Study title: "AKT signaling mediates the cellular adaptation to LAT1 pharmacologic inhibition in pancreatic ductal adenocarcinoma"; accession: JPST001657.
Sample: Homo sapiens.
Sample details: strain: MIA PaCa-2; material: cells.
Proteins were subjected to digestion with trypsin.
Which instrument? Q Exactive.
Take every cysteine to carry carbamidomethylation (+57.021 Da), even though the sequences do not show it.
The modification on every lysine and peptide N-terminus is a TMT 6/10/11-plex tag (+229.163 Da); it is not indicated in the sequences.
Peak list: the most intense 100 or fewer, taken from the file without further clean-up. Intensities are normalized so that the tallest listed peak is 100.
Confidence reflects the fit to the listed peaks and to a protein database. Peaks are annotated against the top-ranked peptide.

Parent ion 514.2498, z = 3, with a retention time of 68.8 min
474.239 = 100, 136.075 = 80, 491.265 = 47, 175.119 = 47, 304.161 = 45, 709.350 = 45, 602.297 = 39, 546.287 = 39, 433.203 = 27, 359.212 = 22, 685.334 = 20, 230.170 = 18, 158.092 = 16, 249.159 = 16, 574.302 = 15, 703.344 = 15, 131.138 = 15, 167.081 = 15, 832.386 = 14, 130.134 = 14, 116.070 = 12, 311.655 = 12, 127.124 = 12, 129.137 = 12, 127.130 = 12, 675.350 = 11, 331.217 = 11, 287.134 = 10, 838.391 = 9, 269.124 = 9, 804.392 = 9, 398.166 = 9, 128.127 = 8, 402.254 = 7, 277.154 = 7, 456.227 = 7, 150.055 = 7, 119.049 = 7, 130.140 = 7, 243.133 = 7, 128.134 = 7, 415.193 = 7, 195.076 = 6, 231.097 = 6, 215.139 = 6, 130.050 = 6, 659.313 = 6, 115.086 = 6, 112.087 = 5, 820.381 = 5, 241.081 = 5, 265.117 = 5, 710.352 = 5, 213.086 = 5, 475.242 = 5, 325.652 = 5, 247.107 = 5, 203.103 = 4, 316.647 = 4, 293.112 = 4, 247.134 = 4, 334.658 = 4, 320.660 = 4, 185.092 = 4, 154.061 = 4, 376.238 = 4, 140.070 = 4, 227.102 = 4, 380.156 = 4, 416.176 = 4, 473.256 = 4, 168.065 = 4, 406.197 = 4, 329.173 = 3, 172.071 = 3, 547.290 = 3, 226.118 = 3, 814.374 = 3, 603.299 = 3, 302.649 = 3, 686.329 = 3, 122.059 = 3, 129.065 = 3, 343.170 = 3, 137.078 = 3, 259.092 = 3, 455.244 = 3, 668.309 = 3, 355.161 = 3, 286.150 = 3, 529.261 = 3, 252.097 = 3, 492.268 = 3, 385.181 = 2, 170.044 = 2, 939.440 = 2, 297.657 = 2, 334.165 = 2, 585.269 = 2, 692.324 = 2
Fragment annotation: 175.119 [y1] | 304.161 [y2] | 433.203 [y3] | 546.287 [y4] | 709.350 [y5] | 838.391 [y6] | 939.440 [y7] | 359.212 [b1] | 474.239 [b2] | 602.297 [b3] | 703.344 [b4] | 832.386 [b5] | 158.092 [y1-NH3] | 286.150 [y2-H2O] | 287.134 [y2-NH3] | 415.193 [y3-H2O] | 416.176 [y3-NH3] | 529.261 [y4-NH3] | 692.324 [y5-NH3] | 820.381 [y6-H2O] | 456.227 [b2-H2O] | 585.269 [b3-NH3] | 685.334 [b4-H2O] | 814.374 [b5-H2O] | 331.217 [a1] | 574.302 [a3] | 675.350 [a4] | 804.392 [a5] | 203.103 [int. TE-CO] | 213.086 [int. TE-H2O] | 215.139 [int. LE-CO] | 231.097 [int. TE] | 241.081 [int. EE-H2O] | 243.133 [int. LE] | 249.159 [int. YL-CO] | 259.092 [int. EE] | 265.117 [int. EY-CO] | 277.154 [int. YL] | 293.112 [int. EY] | 406.197 [int. EYL] | 112.087 [immonium R-NH3] | 136.075 [immonium Y] | 230.170 [tag ion] | 127.124 [tag reporter] | 127.130 [tag reporter] | 128.127 [tag reporter] | 128.134 [tag reporter] | 129.137 [tag reporter] | 130.134 [tag reporter] | 130.140 [tag reporter] | 131.138 [tag reporter] | 137.078 [immonium Y isotope] | 475.242 [b2 isotope] | 547.290 [y4 isotope] | 603.299 [b3 isotope] | 710.352 [y5 isotope]
Best hit: EDQTEYLEER
Match probability: 99%
PTMs: only the fixed ones | Precursor mass error: +1.3 ppm | Share of listed intensity explained: 76% | Cleavages seen: 9 of 9 | Precursor neutral mass: 1539.728 Da | Order not shown by the fragments: none